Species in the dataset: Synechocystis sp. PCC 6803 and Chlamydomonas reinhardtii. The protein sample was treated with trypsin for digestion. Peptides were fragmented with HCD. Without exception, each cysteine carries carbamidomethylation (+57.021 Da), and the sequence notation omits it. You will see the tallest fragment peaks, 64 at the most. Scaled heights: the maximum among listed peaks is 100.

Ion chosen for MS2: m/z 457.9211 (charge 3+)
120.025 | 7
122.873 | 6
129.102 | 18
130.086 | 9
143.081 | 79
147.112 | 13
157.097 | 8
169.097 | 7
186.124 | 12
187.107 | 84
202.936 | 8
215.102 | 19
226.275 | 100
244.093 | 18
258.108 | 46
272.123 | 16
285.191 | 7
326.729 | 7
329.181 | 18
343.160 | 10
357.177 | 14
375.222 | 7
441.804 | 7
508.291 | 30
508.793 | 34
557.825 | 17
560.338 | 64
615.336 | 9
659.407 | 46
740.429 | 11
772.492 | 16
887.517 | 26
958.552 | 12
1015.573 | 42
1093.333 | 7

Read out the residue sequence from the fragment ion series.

The precursor is at m/z 457.9211, its charge is 3+, and its neutral mass is 1370.741 Da.

y ladder, starting at 19.018 for water plus a proton, read from the C-terminus:
y1 147.112: +128.094 = K
y3 375.222: +228.110 = a gap that could be D + L/I, or E + V, or M + P
y5 560.338: +185.116 = a gap that could be G + K
y6 659.407: +99.069 = V
y7 772.492: +113.085 = L/I
y8 887.517: +115.025 = D
y9 958.552: +71.035 = A
y10 1015.573: +57.021 = G
Delta mass, final y ion to intact peptide (MH+): 356.18 = a gap, not read here

b-ion ladder, read starting at the N-terminus, from a single proton (1.007):
b2 143.081: +142.074 = perhaps A + A
b3 258.108: +115.027 = D
b4 357.177: +99.069 = V

Reading, N- to C-terminus: <142.074>DVGADLV<185.116><228.110>K (unresolved stretches are given as masses). I and L are not distinguished.

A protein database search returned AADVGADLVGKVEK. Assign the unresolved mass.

Gap 142.074 -> AA (142.074)
Gap 185.116 -> GK (185.116)
Gap 228.110 -> VE (228.111)
Total: 1370.741 Da calculated, 1370.741 Da from the precursor.

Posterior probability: 0.99
Explained peaks:
187.11: int(DV-CO)
143.08: b2
560.34: y5
258.11: b3
659.41: y6
1015.57: y10
508.79: y10 2+ M+1
508.29: y10 2+
887.52: y8
215.10: int(DV)
329.18: a4
244.09: int(GAD)
129.10: y1-H2O
557.83: y11 2+
272.12: int(DVG)
772.49: y7
357.18: b4
147.11: y1
186.12: int(GK)
958.55: y9
343.16: int(ADVG)
615.34: y12 2+
130.09: y1-NH3
157.10: int(VG)
375.22: y3
285.19: int(VGK)